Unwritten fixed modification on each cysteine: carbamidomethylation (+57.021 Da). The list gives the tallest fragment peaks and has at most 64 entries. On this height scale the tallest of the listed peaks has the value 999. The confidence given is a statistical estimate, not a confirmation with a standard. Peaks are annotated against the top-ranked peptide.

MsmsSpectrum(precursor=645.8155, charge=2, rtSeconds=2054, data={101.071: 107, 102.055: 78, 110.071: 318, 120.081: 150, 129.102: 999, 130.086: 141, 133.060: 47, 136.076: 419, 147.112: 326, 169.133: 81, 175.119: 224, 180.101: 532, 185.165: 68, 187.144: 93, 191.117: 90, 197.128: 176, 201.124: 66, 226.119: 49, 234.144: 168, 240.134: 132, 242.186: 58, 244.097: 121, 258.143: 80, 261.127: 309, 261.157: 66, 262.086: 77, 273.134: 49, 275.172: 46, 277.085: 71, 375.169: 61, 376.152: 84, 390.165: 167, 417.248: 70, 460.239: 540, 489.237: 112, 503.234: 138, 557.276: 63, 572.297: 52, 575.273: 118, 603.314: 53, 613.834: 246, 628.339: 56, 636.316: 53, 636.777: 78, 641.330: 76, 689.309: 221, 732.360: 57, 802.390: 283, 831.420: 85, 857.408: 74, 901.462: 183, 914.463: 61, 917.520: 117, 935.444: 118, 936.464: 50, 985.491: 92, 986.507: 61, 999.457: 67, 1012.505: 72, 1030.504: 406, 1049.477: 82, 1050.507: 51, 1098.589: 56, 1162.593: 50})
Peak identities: imm(E) (102.055), y(1)-H2O (129.102), y(1)-NH3 (130.086), y(1) (147.112), b(2)-CH4SO (197.128), y(2) (234.144), b(2) (261.127), int. M(ox)EV (376.152), b(3) (390.165), y(4) (460.239), b(4) (489.237), y(6) (689.309), y(7) (802.390), y(8) (901.462), y(9) (1030.504)
Proposed peptide: LM(ox)EVINDPESK - 0.99
Elemental formula: C54H91N13O21S
Theoretical neutral mass: 1289.6173 Da
Mass error: -0.7 ppm
Share of listed intensity explained: 45%
Protein: TOG domain-containing protein (100114314, A0A7M7G908)
Location: 947-957
Organism: Nasonia vitripennis
Measured neutral mass: 1289.616 Da
Stretches of unproven order: L1-M2, N6-D7, P8-E9

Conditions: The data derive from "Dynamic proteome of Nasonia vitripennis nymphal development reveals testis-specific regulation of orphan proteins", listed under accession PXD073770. The biological source of the sample is Nasonia vitripennis. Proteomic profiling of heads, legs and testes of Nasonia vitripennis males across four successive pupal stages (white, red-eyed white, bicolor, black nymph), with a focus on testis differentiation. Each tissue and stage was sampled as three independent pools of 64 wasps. The protein sample was treated with trypsin for digestion. Source instrument: Q Exactive HF.